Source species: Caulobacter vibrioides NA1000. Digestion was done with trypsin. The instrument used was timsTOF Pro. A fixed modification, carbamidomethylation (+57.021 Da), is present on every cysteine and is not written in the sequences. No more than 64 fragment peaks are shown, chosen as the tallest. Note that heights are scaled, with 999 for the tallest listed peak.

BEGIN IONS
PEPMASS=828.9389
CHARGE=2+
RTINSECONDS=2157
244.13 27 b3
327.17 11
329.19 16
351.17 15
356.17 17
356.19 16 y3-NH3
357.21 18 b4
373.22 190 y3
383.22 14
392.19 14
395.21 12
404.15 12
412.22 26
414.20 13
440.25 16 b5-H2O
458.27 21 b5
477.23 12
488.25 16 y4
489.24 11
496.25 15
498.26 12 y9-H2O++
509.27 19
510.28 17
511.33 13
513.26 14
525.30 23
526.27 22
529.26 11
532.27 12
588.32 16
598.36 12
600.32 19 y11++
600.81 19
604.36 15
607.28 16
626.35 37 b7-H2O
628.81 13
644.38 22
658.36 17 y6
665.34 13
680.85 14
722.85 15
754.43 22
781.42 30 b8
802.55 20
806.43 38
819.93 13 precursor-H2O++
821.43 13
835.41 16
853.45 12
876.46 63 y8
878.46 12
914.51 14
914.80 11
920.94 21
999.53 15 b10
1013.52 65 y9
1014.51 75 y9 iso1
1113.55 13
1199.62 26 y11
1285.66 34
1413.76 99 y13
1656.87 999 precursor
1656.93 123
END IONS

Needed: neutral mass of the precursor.
With 1.00728 as the proton mass, (m/z − 1.00728) × 2 = 1655.863 Da.

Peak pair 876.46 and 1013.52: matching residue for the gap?
Peak-to-peak difference 137.06; matches histidine (H), residue mass 137.06.

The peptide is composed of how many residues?
It has 16 residues.

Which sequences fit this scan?
SGVLTSVHAFAVDPTR
Reliability: near certain, 99%
Other possibilities: none